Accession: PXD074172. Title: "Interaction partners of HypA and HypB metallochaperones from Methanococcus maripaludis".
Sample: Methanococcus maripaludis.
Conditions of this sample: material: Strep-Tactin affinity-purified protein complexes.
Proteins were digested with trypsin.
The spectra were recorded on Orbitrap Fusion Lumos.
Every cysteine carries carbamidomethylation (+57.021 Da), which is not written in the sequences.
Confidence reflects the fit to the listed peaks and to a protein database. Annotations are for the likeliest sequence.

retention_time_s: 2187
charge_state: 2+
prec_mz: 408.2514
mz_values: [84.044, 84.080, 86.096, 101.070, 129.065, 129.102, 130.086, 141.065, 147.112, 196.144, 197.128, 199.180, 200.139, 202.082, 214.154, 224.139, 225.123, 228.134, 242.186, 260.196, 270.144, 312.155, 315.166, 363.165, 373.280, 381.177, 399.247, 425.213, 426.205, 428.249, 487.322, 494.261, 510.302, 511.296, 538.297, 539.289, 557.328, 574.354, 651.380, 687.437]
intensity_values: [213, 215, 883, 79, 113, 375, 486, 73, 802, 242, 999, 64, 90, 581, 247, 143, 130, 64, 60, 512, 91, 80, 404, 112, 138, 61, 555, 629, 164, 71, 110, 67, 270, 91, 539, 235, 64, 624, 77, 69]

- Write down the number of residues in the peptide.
  7 residues in total.

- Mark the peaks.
  imm. Q-NH3 at 84.044; imm. K-NH3 at 84.080; imm. L/I at 86.096; a1 at 101.070; y1-H2O at 129.102; y1-NH3 at 130.086; y1 at 147.112; int. NI-CO at 200.139; int. SN at 202.082; a2 at 214.154; b2-H2O at 224.139; b2-NH3 at 225.123; int. NI at 228.134; y2-H2O at 242.186; y2 at 260.196; b3-NH3 at 312.155; int. LSN at 315.166; y3 at 373.280; parent-H2O^2+ at 399.247; b4-H2O at 425.213; int. LSNI at 428.249; y4 at 487.322; b5-H2O at 538.297; y5-NH3 at 557.328; y5 at 574.354; b6-H2O at 651.380; y6 at 687.437

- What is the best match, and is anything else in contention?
  QLSNIIK
Match probability: 0.99
Next best: none

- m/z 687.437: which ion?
  At m/z 687.437: y6, corresponding to the last 6 residues (LSNIIK), charge 1+.

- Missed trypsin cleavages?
  The peptide contains none.

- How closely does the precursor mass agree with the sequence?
  The calculated m/z comes out at 408.2529, for an error of -3.7 ppm.